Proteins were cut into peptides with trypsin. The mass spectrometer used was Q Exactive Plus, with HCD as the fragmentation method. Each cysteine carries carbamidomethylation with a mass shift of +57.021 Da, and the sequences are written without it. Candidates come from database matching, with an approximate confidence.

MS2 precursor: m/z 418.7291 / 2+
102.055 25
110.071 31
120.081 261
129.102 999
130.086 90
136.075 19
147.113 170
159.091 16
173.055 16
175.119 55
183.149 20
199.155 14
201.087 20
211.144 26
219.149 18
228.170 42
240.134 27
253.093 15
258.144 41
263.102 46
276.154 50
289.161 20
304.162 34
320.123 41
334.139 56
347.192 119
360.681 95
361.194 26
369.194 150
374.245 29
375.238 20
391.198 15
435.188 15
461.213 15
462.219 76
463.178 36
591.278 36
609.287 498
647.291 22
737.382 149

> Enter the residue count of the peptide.
The peptide is 7 residues long.

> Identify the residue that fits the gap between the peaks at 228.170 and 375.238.
The two peaks differ by 147.068; this matches phenylalanine (F), residue mass 147.068.

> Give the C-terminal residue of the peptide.
Lysine, symbol K.

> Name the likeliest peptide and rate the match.
1. VKFDAEK (confidence 0.95)

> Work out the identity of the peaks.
{"y(1)": 147.113, "y(2)": 276.154, "y(3)": 347.192, "y(4)": 462.219, "y(5)": 609.287, "y(6)": 737.382, "y(6)++": 369.194, "b(2)": 228.170, "b(3)": 375.238, "y(1)-H2O": 129.102, "y(1)-NH3": 130.086, "y(2)-H2O": 258.144, "y(5)-H2O": 591.278, "y(6)-NH3++": 360.681, "b(2)-NH3": 211.144, "int. AE": 201.087, "int. FD": 263.102, "int. FDA": 334.139, "int. KFD": 391.198, "int. FDAE": 463.178, "immonium E": 102.055, "immonium F": 120.081}

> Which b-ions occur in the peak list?
b2 and b3.